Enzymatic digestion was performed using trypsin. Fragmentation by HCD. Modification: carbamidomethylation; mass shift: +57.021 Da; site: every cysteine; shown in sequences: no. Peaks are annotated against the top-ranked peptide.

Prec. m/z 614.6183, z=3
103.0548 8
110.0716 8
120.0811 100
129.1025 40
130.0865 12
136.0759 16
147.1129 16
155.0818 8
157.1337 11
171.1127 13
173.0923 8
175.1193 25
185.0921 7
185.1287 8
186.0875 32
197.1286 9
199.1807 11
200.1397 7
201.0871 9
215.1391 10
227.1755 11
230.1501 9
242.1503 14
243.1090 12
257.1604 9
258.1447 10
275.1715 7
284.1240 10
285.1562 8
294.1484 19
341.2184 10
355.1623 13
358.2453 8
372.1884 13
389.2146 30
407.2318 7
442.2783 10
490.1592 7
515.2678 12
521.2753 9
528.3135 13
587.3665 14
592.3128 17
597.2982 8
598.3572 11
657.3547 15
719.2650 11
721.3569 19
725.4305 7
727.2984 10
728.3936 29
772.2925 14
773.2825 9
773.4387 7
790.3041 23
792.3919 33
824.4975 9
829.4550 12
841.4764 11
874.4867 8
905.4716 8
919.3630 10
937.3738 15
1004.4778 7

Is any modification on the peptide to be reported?
Reportable modification: yes; oxidation on M4 and oxidation on M16.

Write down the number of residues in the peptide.
17 residues in total.

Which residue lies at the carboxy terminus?
Lysine, written K.

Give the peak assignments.
120.0811: imm. F, 129.1025: y1-18, 792.3919: y7, 186.0875: b2, 728.3936: y7-64, 790.3041: b8, 721.3569: y6, 294.1484: y2, 592.3128: y5, 147.1129: y1, 657.3547: y6-64, 937.3738: b9, 772.2925: b8-18, 528.3135: y5-64, 130.0865: y1-17, 719.2650: b7, 157.1337: internal LA-28, 841.4764: y8-64, 284.1240: internal PDA, 919.3630: b9-18, 521.2753: y4, 230.1501: y2-64, 201.0871: internal AE, 773.2825: b8-17, 905.4716: y8, 173.0923: internal AE-28, 185.1287: internal LA, 407.2318: y3, 185.0921: internal SP, 490.1592: b5-17

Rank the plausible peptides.
QGSM[Oxidation]SPDAFLAEANLM[Oxidation]K, confident

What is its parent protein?
Tyrosine-protein kinase Lck (LCK, P06239, Homo sapiens), residues 277 to 293.

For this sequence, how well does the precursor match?
The computed m/z is 614.6185; the error is therefore -0.3 ppm.

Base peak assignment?
The ion observed at m/z 120.0811 is imm. F. It represents the immonium ion of phenylalanine.